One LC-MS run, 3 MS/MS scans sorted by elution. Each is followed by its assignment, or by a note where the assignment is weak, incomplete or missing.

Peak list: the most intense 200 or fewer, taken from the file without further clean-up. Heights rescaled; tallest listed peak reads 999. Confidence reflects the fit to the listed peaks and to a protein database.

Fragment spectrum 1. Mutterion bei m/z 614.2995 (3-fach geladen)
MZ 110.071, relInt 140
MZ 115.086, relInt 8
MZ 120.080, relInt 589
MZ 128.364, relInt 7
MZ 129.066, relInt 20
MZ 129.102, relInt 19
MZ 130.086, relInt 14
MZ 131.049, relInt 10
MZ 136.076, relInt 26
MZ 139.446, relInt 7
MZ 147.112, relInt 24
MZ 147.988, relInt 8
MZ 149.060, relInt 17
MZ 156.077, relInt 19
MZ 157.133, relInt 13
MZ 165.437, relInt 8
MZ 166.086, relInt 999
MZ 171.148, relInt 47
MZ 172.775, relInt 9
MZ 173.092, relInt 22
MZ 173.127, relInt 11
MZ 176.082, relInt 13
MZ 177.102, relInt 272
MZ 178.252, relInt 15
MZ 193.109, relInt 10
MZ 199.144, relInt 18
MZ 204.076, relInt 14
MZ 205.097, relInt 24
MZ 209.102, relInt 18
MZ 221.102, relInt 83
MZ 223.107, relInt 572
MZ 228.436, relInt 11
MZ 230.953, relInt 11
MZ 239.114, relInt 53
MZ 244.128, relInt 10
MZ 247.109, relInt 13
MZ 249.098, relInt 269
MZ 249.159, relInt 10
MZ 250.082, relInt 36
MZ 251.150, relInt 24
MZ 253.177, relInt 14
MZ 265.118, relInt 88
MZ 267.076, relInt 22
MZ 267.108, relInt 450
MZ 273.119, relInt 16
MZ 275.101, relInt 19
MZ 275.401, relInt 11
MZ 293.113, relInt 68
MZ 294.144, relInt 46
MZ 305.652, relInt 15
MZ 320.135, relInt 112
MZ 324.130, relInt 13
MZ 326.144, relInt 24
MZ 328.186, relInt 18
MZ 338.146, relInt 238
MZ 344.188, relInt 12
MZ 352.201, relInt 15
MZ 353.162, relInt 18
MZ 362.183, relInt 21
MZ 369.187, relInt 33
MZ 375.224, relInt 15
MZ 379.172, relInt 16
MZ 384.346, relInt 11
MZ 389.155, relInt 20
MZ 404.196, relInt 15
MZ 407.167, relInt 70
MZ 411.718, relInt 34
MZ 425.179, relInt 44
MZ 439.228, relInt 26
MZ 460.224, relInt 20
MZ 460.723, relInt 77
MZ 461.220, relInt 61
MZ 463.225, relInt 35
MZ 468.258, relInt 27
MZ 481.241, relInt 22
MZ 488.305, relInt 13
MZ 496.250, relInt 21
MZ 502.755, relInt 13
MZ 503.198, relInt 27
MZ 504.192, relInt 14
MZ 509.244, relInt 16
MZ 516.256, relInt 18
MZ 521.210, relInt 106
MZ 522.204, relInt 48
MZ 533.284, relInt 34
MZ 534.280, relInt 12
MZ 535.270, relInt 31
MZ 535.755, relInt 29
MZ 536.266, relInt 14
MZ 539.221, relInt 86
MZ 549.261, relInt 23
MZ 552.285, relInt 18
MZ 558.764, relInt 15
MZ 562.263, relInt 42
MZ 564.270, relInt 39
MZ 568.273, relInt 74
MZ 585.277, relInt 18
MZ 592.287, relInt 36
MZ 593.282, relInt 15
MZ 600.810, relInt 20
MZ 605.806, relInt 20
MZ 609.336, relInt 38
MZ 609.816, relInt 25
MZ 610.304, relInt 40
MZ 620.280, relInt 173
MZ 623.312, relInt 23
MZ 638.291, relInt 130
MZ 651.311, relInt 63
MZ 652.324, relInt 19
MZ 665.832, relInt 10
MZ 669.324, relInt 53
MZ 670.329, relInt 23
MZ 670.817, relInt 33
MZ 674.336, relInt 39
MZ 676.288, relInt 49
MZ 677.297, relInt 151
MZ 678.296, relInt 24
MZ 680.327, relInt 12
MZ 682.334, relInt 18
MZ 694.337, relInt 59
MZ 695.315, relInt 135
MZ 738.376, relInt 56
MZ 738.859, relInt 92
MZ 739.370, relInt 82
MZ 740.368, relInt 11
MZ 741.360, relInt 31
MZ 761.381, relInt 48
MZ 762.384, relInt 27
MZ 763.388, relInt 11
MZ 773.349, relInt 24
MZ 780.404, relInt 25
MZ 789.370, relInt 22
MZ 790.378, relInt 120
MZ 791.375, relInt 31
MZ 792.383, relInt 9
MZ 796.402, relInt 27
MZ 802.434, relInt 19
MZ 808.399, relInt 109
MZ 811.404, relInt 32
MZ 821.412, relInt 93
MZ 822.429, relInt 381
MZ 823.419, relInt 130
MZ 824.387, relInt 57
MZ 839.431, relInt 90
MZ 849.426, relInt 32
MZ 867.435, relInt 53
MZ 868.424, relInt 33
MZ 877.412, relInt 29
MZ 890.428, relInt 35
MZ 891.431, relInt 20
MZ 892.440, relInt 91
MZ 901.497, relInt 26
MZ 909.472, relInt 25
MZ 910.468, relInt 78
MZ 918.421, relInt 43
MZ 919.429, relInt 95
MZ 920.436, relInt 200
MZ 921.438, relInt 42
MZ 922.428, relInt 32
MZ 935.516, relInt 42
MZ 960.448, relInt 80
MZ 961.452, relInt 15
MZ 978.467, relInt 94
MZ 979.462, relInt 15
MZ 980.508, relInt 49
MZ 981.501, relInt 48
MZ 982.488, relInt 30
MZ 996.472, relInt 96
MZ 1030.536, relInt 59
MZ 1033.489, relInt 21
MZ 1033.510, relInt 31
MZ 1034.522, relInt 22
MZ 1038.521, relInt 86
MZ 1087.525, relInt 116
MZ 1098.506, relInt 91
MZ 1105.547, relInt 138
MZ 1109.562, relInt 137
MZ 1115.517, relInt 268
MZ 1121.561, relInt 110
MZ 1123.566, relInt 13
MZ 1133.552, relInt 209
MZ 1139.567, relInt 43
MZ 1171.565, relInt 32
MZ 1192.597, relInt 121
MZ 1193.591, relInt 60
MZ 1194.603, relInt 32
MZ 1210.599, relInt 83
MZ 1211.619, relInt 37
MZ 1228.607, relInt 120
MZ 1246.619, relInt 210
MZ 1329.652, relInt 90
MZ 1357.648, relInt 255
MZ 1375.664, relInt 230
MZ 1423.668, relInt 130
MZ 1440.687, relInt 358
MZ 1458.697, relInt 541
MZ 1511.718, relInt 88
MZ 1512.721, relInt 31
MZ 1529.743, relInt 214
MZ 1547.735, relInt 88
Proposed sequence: EHASNVGISTHLETAAGF
Assignment confidence: firm, 99%
Theoretical neutral mass: 1839.8751 Da
Cleavages seen: 15 of 17
Matched peaks: 110.071 = imm H, 120.080 = imm F, 129.066 = int. AG, 166.086 = y1, 173.092 = int. TA, 205.097 = y2-H2O, 209.102 = int. HA, 223.107 = y2, 239.114 = a2, 244.128 = int. TAA, 249.098 = b2-H2O, 251.150 = int. HL, 267.108 = b2, 273.119 = int. ASN, 294.144 = y3, 320.135 = b3-H2O, 326.144 = int. STH, 338.146 = b3, 352.201 = int. THL, 407.167 = b4-H2O, 425.179 = b4, 439.228 = int. ISTH, 481.241 = int. THLE, 521.210 = b5-H2O, 522.204 = b5-NH3, 539.221 = b5, 558.764 = b11-NH3²⁺, 620.280 = b6-H2O, 638.291 = b6, 677.297 = b7-H2O, 678.296 = b7-H2O iso1, 695.315 = b7, 738.859 = b14²⁺, 780.404 = a8, 790.378 = b8-H2O, 791.375 = b8-H2O iso1, 792.383 = b8-H2O iso2, 808.399 = b8, 877.412 = b9-H2O, 978.467 = b10-H2O, 979.462 = b10-H2O iso1, 996.472 = b10, 1033.510 = y10, 1105.547 = a11, 1115.517 = b11-H2O, 1133.552 = b11, 1228.607 = b12-H2O, 1246.619 = b12, 1357.648 = b13-H2O, 1375.664 = b13, 1458.697 = b14-H2O, 1529.743 = b15-H2O, 1547.735 = b15

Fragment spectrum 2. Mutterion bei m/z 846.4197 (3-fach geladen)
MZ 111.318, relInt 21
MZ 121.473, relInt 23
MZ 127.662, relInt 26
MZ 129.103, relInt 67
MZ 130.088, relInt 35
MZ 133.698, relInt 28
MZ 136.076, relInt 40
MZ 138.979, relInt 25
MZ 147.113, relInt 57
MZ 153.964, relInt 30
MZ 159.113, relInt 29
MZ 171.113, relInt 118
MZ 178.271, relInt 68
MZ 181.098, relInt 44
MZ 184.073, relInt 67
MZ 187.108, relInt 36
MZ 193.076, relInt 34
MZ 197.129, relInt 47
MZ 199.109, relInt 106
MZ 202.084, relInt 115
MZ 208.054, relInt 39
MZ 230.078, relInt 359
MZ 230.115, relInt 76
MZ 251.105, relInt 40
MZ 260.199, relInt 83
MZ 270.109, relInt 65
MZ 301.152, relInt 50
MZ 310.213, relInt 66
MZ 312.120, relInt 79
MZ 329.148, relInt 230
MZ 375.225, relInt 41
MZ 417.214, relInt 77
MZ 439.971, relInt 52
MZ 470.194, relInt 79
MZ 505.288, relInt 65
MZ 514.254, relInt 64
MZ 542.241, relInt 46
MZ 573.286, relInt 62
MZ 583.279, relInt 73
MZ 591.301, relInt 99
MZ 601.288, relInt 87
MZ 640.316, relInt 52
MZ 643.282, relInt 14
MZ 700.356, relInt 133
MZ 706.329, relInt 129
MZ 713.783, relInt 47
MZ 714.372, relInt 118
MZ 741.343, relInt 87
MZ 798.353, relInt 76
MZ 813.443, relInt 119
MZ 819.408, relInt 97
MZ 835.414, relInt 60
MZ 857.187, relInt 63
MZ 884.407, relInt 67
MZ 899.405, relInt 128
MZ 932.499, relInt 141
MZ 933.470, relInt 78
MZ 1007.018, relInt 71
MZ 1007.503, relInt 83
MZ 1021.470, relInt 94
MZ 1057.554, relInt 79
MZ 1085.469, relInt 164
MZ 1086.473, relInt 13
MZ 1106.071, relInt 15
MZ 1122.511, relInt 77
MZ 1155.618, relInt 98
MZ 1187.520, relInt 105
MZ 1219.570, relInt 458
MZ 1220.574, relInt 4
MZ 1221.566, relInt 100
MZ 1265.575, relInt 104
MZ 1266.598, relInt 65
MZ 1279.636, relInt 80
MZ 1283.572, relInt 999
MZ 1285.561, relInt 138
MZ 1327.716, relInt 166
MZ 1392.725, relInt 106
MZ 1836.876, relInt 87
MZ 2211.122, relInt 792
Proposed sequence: VSN[Deamidated]GDLIIITAGVPTGETGTTNM[Oxidation]MK
Assignment confidence: tentative, 40%
Also possible: VSN[Deamidated]GDLIIITAGVPTGETGTTNMM[Oxidation]K (speculative, 25%)
Too few site-determining ions to place the modification firmly.
Matched peaks, assuming the first: 129.103 = y1-H2O, 130.088 = y1-NH3, 147.113 = y1, 159.113 = a2, 187.108 = b2, 230.115 = int. TAG, 700.356 = b7, 741.343 = y6, 798.353 = y7, 813.443 = b8, 899.405 = y8, 1021.470 = y10-CH4SO, 1085.469 = y10, 1086.473 = y10 iso1, 1122.511 = y11-CH4SO, 1155.618 = b12, 1219.570 = y12-CH4SO, 1220.574 = y12-CH4SO iso1, 1265.575 = y12-H2O, 1283.572 = y12

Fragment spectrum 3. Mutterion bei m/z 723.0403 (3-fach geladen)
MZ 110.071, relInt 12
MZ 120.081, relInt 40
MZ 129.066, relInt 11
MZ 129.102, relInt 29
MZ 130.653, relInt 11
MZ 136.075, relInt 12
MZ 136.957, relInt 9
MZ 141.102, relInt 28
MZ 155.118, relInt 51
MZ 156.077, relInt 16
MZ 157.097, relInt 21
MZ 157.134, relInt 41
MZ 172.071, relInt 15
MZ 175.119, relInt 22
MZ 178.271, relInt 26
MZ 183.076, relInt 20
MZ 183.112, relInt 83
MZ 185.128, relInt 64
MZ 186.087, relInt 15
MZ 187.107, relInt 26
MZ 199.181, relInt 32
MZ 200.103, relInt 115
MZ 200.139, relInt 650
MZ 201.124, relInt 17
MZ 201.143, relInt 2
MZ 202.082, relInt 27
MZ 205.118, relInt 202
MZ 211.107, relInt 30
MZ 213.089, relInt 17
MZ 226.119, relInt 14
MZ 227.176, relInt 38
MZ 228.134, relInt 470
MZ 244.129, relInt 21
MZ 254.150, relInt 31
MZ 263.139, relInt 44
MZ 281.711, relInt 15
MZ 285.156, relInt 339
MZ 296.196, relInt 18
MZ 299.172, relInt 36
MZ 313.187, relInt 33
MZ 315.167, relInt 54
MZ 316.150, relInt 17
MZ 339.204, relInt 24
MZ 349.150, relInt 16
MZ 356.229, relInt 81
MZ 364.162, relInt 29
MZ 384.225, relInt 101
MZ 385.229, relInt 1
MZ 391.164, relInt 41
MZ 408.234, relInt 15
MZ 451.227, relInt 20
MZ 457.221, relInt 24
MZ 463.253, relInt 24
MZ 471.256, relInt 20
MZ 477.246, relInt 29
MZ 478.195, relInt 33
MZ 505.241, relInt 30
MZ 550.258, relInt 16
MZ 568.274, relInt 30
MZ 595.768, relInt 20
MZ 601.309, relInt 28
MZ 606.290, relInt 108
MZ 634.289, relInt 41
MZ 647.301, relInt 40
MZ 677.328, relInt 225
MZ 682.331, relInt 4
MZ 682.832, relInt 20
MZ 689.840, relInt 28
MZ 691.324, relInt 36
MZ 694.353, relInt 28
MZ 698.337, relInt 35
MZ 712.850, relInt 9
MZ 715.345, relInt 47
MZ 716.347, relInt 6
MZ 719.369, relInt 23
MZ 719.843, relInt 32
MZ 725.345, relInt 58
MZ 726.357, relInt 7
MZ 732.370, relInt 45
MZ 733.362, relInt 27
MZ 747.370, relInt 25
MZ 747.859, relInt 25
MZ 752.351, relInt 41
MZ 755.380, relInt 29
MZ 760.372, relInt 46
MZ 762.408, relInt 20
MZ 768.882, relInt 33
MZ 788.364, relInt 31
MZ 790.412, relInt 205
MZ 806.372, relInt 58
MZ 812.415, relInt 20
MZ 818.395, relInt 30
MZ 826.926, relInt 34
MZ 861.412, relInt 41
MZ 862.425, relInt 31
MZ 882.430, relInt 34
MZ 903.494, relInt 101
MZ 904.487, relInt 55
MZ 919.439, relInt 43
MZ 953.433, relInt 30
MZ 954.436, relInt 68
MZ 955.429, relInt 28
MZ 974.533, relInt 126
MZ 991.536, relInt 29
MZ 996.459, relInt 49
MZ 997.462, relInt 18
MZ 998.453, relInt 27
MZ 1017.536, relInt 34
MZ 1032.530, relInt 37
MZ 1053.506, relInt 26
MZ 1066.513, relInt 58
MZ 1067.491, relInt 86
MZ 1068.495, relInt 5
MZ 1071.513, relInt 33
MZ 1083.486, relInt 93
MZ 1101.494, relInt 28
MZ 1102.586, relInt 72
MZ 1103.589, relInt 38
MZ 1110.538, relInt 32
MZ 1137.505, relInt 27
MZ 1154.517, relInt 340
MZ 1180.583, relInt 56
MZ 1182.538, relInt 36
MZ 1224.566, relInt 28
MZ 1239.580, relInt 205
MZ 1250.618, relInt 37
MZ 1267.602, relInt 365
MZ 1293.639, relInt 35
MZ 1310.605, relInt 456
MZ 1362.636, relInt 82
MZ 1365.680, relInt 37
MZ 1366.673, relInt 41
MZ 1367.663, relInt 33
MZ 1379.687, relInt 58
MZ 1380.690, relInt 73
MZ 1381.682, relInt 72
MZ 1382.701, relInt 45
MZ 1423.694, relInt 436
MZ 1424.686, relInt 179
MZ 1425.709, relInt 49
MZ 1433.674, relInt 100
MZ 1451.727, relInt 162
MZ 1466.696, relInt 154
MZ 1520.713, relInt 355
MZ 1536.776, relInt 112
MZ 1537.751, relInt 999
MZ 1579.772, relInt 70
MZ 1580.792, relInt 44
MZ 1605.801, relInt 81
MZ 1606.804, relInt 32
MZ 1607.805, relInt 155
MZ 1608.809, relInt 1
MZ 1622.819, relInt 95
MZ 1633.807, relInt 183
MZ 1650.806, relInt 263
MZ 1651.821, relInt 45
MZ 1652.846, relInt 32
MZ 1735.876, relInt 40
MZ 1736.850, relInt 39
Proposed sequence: NIGVSNFEPEHLEALLAQVS
Assignment confidence: firm, 99%
Theoretical neutral mass: 2166.0957 Da
Cleavages seen: 10 of 19
Matched peaks: 110.071 = imm H, 120.081 = imm F, 129.102 = int. GV-CO, 157.097 = int. GV, 157.134 = int. AL-CO, 185.128 = int. AL, 187.107 = y2-H2O, 199.181 = int. LL-CO, 200.103 = int. AQ, 200.139 = a2, 201.143 = a2 iso1, 202.082 = int. SN, 205.118 = y2, 211.107 = b2-NH3, 226.119 = int. GVS-H2O, 227.176 = int. LL, 228.134 = b2, 244.129 = int. GVS, 285.156 = b3, 299.172 = int. AQV, 313.187 = int. LAQ, 315.167 = y3-H2O, 316.150 = y3-NH3, 349.150 = int. SNF, 356.229 = a4, 364.162 = int. PEH, 384.225 = b4, 385.229 = b4 iso1, 391.164 = int. NFE, 451.227 = int. HLEA, 471.256 = b5, 477.246 = int. PEHL, 478.195 = int. SNFE, 568.274 = b6-NH3, 606.290 = int. PEHLE, 677.328 = int. PEHLEA, 715.345 = b7-NH3, 716.347 = b7-NH3 iso1, 725.345 = b13-NH3²⁺, 732.370 = b7, 760.372 = b14-H2O²⁺, 861.412 = b8, 1224.566 = b11, 1466.696 = b13, 1520.713 = b14-NH3, 1622.819 = a15, 1650.806 = b15, 1651.821 = b15 iso1

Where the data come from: The sample originates from Staphylococcus aureus. Protein cleavage by trypsin. Spectra were acquired on Orbitrap Fusion Lumos.